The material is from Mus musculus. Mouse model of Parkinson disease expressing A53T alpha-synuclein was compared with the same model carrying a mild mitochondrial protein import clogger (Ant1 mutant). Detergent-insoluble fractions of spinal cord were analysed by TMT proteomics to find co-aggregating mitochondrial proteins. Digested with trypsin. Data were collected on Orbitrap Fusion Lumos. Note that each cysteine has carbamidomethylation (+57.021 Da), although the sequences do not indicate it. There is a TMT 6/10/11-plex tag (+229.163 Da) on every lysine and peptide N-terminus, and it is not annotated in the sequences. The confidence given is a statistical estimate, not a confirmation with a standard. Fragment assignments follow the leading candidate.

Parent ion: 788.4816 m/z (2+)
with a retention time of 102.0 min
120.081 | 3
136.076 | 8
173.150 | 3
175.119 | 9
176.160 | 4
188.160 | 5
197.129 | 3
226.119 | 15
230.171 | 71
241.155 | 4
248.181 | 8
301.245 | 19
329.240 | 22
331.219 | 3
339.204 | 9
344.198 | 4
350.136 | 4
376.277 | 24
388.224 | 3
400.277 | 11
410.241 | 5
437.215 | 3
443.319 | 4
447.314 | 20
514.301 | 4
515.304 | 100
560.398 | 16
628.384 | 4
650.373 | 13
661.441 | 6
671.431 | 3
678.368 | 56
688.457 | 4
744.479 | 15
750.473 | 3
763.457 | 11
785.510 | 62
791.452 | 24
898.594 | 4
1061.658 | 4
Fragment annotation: [(136.076, "imm(Y)"), (226.119, "int(PQ)"), (230.171, "whole tag"), (301.245, "a1"), (329.240, "b1"), (339.204, "int(IPQ)"), (350.136, "int(ADY)"), (376.277, "y1"), (400.277, "b2"), (410.241, "int(PQLA)"), (447.314, "y2"), (515.304, "b3"), (560.398, "y3"), (650.373, "a4"), (671.431, "y4-17"), (678.368, "b4"), (688.457, "y4"), (763.457, "a5"), (785.510, "y5"), (791.452, "b5"), (898.594, "y6"), (1061.658, "y7")]
Best match: VADYIPQLAK (prob. 99%)
Theoretical neutral mass: 1574.9438 Da; Precursor mass error: +3.1 ppm; Bond coverage: 9 of 9; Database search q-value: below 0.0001; Species: Mus musculus; Measured neutral mass: 1574.949 Da; Residues whose order the peaks leave open: none